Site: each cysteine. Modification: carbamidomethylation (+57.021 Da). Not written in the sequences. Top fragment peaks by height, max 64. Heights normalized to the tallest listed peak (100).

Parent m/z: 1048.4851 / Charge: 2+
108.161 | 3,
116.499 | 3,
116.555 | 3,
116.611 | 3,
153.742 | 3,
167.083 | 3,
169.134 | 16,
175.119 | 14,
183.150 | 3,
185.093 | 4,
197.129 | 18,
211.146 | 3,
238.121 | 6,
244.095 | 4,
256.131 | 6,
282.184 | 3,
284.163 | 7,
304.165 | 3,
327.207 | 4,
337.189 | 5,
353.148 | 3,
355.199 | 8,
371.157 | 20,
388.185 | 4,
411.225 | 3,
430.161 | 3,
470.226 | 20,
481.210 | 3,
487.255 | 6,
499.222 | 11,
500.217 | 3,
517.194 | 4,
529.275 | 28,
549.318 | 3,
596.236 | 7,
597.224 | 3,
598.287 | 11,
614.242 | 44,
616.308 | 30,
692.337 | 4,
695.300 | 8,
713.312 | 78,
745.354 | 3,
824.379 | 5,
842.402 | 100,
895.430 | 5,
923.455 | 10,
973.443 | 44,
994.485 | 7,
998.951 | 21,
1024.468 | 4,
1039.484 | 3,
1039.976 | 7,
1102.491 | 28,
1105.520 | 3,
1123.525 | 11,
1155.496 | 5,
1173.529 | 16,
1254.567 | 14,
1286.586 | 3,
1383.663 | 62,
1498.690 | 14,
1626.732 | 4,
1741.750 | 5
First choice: VPSADQDPLAEMPESPQER
Estimated probability: 99%
Runners-up: none
Modified residues: none | Formula: C87H138N24O34S | Monoisotopic mass: 2094.9528 Da | Matched intensity: 91% | Cleavages seen: 17 of 18 | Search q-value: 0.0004 | Residues whose order the peaks leave open: P16-Q17
Matched peaks: 842.402 is y7, 713.312 is b7, 1383.663 is y12, 973.443 is y8, 614.242 is PSADQD internal, 616.308 is y5, 1102.491 is y9, 529.275 is y4, 998.951 is y18++, 470.226 is b5, 371.157 is PSAD internal, 197.129 is b2, 1173.529 is y10, 169.134 is a2, 1498.690 is y13, 1254.567 is b12, 175.119 is y1, 1123.525 is b11, 598.287 is b6, 923.455 is b9, 355.199 is b4, 695.300 is b7-H2O, 994.485 is b10, 1039.976 is precursor-NH3++, 284.163 is b3, 256.131 is PSA internal, 238.121 is PSA-H2O internal, 337.189 is b4-H2O, 1741.750 is y15, 1155.496 is y10-H2O, 824.379 is y7-H2O, 185.093 is PS internal, 692.337 is y12++, 1626.732 is y14, 244.095 is DQ internal, 1105.520 is b11-H2O, 304.165 is y2, 183.150 is PL-CO internal, 1286.586 is y11, 167.083 is PS-H2O internal, 411.225 is PLAE internal, 430.161 is ADQD internal, 1039.484 is precursor-H2O++, 211.146 is PL internal, 282.184 is PLA internal, 745.354 is y6

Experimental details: The analysed material came from Marchantia polymorpha. The peptides result from digestion with trypsin. Mass spectrometer: Q Exactive. Fragmentation method: HCD.